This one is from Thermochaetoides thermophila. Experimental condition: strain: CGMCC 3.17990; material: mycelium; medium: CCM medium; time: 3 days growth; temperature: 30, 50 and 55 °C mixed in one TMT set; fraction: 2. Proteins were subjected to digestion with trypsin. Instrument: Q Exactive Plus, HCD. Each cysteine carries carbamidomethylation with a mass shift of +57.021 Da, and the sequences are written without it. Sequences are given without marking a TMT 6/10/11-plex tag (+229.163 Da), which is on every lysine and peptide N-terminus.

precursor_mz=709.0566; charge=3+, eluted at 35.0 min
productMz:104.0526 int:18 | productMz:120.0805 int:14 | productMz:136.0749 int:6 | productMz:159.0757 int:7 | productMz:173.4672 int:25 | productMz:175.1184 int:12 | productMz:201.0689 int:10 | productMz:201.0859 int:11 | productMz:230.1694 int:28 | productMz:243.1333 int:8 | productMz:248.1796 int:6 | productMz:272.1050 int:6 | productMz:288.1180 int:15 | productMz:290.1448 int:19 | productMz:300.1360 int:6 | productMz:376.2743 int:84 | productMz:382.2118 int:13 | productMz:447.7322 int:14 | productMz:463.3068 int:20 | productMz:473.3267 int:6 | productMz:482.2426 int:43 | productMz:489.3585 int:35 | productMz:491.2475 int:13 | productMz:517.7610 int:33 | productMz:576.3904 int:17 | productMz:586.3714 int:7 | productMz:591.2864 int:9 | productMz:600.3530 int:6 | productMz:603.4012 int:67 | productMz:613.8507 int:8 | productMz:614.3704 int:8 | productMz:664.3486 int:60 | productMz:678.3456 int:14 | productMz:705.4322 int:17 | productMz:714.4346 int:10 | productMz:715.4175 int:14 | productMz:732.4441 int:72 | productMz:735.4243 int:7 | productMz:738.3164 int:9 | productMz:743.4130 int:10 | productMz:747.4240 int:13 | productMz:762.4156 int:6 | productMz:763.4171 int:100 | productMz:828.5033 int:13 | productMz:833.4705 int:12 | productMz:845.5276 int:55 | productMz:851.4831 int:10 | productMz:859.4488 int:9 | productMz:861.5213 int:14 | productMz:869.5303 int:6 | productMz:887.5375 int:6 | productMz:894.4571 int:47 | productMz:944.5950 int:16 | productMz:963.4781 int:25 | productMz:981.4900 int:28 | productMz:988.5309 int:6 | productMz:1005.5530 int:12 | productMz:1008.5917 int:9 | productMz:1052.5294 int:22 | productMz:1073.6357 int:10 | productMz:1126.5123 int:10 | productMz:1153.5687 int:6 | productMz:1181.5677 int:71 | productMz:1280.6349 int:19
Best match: GTFEVMSAEVLENLK (confidence 0.99)
Elemental formula: C89[13C]8H159N19[15N]2O29S | Calculated mass: 2124.1542 Da | Precursor error: -2.9 ppm | Share of listed intensity explained: 66% | Bonds covered: 11 of 14 | Taxon: Chaetomium thermophilum | Measured neutral mass: 2124.148 Da
Fragment annotation: 104.05 is M immonium, 120.08 is F immonium, 159.08 is int(SA), 201.09 is int(AE), 230.17 is tag ion, 243.13 is int(LE), 288.12 is int(SAE), 376.27 is y1, 489.36 is y2, 586.37 is y3-NH3, 603.40 is y3, 664.35 is b4, 714.43 is y4-H2O, 715.42 is y4-NH3, 732.44 is y4, 735.42 is a5, 763.42 is b5, 828.50 is y5-NH3, 845.53 is y5, 894.46 is b6, 944.60 is y6, 963.48 is b7-H2O, 981.49 is b7, 1052.53 is b8, 1073.64 is y7, 1153.57 is a9, 1181.57 is b9, 1280.63 is b10